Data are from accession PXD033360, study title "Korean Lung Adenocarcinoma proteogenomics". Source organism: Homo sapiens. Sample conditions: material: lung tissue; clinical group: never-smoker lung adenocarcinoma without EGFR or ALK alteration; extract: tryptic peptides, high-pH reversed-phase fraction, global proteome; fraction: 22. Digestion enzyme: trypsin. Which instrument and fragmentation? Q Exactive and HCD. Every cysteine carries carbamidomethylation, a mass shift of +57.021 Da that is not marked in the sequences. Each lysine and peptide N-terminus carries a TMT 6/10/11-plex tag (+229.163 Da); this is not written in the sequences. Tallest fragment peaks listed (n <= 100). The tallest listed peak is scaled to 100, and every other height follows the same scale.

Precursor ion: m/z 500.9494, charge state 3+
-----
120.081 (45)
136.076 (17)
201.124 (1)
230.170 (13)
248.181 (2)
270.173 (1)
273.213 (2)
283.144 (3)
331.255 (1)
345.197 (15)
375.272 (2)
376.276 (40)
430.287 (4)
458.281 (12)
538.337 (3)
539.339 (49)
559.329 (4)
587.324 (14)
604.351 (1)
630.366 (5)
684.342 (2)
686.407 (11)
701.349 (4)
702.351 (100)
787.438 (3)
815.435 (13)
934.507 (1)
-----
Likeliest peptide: DLEDLFYK
Confidence: secure
Molecular formula: C65[13C]8H111N11[15N]2O20 | Matched intensity: 93% | Backbone bonds with an ion: 7 of 7 | From protein: Serine/arginine-rich splicing factor 9 (SRSF9, Q13242) | Protein positions: 29-36 | Precursor neutral mass: 1499.826 Da
Peak annotations:
F immonium	120.081
Y immonium	136.076
tag ion	230.170
y2++	270.173
b1	345.197
y1	376.276
a2	430.287
b2	458.281
y2	539.339
a3	559.329
b3	587.324
b4-H2O	684.342
y3	686.407
b4	702.351
a5	787.438
b5	815.435